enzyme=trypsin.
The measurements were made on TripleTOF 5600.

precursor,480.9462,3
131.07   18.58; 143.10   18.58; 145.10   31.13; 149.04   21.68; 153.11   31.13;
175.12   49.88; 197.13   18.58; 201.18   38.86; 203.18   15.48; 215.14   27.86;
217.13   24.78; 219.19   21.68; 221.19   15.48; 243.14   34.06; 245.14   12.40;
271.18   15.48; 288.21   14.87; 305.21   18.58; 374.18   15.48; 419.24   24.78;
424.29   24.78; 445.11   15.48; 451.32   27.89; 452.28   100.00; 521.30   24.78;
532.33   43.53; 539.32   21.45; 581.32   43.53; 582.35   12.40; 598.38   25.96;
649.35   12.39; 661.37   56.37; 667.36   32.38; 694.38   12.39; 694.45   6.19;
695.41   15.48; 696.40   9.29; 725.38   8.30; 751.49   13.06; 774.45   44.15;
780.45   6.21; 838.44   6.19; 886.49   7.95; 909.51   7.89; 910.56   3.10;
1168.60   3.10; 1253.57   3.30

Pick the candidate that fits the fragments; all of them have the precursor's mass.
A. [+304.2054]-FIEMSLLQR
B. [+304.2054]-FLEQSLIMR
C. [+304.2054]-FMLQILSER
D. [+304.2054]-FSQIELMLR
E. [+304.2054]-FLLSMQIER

Choose D, [+304.2054]-FSQIELMLR. Matches (b and y ions) = 2 for A, 5 for B, 3 for C, 10 for D and 2 for E.

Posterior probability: 99%
Explained peaks: 175.12: y(1); 288.21: y(2); 419.24: y(3); 532.33: y(4); 661.37: y(5); 774.45: y(6); 452.28: b(1); 539.32: b(2); 780.45: b(4); 909.51: b(5); 271.18: y(2)-NH3; 521.30: b(2)-H2O; 649.35: b(3)-H2O; 424.29: a(1); 374.18: internal ELM